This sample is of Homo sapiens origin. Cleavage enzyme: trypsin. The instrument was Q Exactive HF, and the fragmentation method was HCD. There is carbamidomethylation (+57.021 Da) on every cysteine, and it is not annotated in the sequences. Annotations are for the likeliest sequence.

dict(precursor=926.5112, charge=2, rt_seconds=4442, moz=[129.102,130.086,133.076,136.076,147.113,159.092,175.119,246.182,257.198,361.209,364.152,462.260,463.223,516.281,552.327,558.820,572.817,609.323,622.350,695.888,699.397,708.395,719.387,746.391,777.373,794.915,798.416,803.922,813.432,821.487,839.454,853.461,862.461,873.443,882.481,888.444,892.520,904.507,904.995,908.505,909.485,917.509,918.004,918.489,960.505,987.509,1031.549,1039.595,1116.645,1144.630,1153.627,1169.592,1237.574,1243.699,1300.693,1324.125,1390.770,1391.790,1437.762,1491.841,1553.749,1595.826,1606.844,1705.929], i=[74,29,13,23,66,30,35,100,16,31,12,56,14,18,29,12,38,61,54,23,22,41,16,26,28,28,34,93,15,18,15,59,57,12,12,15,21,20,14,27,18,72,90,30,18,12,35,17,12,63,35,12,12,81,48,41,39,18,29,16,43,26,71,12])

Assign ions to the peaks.
147.113 y1, 246.182 y2, 361.209 y3, 462.260 y4, 609.323 y5, 708.395 y6, 821.487 y7, 892.520 y8, 1039.595 y9, 1153.627 y10, 1300.693 y11, 1437.762 y12, 719.387 y12 2+, 1595.826 y14, 798.416 y14 2+, 862.461 y15 2+, 257.198 b2, 552.327 b5, 699.397 b6, 813.432 b7, 960.505 b8, 1031.549 b9, 516.281 b9 2+, 1144.630 b10, 572.817 b10 2+, 1243.699 b11, 622.350 b11 2+, 1390.770 b12, 695.888 b12 2+, 1606.844 b14, 803.922 b14 2+, 1705.929 b15, 853.461 b15 2+, 129.102 y1-H2O, 130.086 y1-NH3, 794.915 b14-H2O 2+, 917.509 prec-H2O 2+, 918.004 prec-NH3 2+, 364.152 int FTD, 463.223 int VFTD

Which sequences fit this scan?
KKGTHFNFAIVFTDVK
Confidence: 99%

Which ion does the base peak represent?
Ion y2 is the peak at m/z 246.182: the last 2 residues (VK), charge 1+.